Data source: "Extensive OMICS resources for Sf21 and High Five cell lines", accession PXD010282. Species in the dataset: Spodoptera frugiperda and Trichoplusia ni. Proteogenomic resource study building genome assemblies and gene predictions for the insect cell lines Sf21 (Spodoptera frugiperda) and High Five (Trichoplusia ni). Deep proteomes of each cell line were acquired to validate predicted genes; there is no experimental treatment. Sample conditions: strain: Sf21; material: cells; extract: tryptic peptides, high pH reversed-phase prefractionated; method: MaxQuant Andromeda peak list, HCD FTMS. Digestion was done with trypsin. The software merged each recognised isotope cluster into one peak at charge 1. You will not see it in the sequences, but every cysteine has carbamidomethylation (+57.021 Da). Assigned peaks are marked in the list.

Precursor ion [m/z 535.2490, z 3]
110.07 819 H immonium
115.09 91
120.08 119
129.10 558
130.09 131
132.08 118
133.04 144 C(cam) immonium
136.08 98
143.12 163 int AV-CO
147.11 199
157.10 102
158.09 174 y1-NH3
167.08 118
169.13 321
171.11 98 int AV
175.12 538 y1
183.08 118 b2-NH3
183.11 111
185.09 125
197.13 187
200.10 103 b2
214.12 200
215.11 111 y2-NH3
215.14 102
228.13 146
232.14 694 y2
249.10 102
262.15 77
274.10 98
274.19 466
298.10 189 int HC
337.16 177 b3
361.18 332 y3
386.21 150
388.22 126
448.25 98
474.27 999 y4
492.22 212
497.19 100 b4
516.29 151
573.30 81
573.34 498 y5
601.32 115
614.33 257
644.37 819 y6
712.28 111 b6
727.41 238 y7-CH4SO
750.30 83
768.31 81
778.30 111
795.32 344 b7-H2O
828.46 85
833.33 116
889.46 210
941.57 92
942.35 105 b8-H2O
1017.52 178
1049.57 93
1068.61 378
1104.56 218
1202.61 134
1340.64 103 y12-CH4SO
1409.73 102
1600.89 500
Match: AQHCSQTM[Oxidation]AVLEGR
Confidence: 0.99
Modified residues: oxidation on M8; Precursor mass error: +0.6 ppm; Share of listed intensity explained: 50%; Bonds covered: 10 of 13; Measured neutral mass: 1602.725 Da